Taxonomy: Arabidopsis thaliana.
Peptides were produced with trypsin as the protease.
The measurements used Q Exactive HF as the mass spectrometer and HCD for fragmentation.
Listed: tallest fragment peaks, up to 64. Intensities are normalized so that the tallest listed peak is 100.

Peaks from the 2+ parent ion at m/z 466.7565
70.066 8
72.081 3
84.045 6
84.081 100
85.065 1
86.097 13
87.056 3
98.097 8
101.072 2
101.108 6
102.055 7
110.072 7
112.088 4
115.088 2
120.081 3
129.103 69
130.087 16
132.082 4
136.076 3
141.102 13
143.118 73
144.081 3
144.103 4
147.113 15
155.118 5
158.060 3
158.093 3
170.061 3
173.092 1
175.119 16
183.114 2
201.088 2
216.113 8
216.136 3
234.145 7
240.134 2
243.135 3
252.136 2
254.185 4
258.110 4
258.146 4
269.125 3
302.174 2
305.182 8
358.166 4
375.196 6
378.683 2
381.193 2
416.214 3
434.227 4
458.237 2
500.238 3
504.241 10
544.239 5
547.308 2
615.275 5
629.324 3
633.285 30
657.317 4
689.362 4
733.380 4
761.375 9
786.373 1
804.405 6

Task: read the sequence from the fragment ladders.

The neutral mass calculated from the precursor m/z 466.7565 and charge 2+ is 931.498 Da.

y series read C-terminus first; origin at water plus a proton (19.018):
y1 147.113: +128.095 = K
y2 234.145: +87.032 = S
y3 305.182: +71.037 = A
y4 434.227: +129.045 = E
y5 547.308: +113.081 = L/I
y ion 733.380: +186.072 = possibly W, or A + D, or E + G (order not shown)
y ion 804.405: +71.025 = A
MH+ exceeds the last y ion by 128.10, corresponding to K

Partial sequence: KA{186.072}LEASK. Each L may be isoleucine.

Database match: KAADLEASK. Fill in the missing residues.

186.072 Da is AD, whose residues add up to 186.064.
The whole peptide comes to 931.497 Da, against 931.498 measured.

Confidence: near certain
Ion assignments:
| m/z | ion |
|---|---|
| 147.113 | y1 |
| 234.145 | y2 |
| 305.182 | y3 |
| 434.227 | y4 |
| 547.308 | y5 |
| 733.380 | y7 |
| 804.405 | y8 |
| 129.103 | y1-H2O |
| 130.087 | y1-NH3 |
| 216.136 | y2-H2O |
| 416.214 | y4-H2O |
| 183.114 | b2-NH3 |
| 101.108 | a1 |
| 458.237 | precursor-NH3²⁺ |
| 84.045 | Imm-E-H2O |
| 84.081 | Imm-K-NH3 |
| 86.097 | Imm-L/I |
| 102.055 | Imm-E |